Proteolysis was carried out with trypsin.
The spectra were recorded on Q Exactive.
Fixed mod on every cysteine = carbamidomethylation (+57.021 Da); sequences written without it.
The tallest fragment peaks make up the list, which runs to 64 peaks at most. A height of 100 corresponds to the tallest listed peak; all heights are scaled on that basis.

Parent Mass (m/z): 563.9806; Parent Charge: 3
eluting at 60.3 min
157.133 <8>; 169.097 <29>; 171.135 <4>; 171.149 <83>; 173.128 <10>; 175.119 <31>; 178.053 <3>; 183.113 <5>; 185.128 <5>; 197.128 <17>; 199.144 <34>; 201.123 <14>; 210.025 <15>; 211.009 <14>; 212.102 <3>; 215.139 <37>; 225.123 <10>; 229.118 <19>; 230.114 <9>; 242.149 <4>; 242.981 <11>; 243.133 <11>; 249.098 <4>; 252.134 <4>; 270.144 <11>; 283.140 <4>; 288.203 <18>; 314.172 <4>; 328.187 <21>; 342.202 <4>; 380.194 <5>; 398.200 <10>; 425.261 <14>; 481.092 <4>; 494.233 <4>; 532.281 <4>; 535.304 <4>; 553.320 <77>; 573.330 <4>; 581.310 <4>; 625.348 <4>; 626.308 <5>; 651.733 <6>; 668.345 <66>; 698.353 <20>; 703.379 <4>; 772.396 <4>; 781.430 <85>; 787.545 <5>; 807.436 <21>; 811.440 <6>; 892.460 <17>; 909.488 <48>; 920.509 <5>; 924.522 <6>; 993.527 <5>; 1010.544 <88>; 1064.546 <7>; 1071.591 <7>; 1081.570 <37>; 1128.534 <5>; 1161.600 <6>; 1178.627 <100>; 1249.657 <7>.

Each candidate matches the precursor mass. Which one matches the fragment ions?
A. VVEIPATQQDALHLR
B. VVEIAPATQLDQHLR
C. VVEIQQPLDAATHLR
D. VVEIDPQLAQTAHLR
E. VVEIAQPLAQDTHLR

Answer: B, VVEIAPATQLDQHLR. Matched b and y ions stand at 8 for A, 13 for B, 7 for C, 7 for D and 8 for E.

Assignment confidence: 0.99
Identified fragments: 175.119 [y1], 288.203 [y2], 425.261 [y3], 553.320 [y4], 668.345 [y5], 1010.544 [y8], 1081.570 [y9], 1178.627 [y10], 1249.657 [y11], 199.144 [b2], 328.187 [b3], 781.430 [b8], 909.488 [b9], 993.527 [y8-NH3], 1064.546 [y9-NH3], 532.281 [y9-H2O++], 1161.600 [y10-NH3], 581.310 [y10-NH3++], 892.460 [b9-NH3], 171.149 [a2], 157.133 [internal IA-CO], 169.097 [internal AP], 185.128 [internal IA], 201.123 [internal VE-CO], 212.102 [internal TQ-H2O], 215.139 [internal EI-CO], 225.123 [internal EI-H2O], 229.118 [internal VE], 230.114 [internal TQ], 242.149 [internal QL], 243.133 [internal EI], 252.134 [internal PAT-H2O], 270.144 [internal PAT], 314.172 [internal EIA], 342.202 [internal VEI], 398.200 [internal PATQ], 494.233 [internal LDQH]